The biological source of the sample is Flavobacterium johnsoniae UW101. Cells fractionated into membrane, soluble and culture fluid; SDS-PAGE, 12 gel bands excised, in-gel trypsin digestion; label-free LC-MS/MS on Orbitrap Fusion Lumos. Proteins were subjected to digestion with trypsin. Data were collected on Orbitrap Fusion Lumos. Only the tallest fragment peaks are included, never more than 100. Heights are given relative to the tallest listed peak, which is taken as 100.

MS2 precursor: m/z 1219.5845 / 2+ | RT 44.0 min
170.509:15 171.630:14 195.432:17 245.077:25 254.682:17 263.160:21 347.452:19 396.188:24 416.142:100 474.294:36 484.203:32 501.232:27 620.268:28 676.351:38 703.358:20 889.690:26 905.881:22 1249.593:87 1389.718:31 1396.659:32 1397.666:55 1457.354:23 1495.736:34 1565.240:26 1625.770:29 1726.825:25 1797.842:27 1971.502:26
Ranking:
1. DENGILATEVFSEQQTSDDVLK (0.90)
Calculated mass: 2437.1496 Da; Precursor mass error: +2.0 ppm; Explained intensity: 40%; Bond coverage: 7 of 21; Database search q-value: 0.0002; Observed mass: 2437.154 Da; Stretches of unproven order: D1-E2, N3-G4, I5-E9, S12-T16, S17-D18, D19-K22
Fragment annotation:
* 474.294 = y4
* 676.351 = y6 +SD
* 1249.593 = y11
* 1396.659 = y12 +F
* 1495.736 = y13 +V
* 245.077 = b2 +DE
* 416.142 = b4 +NG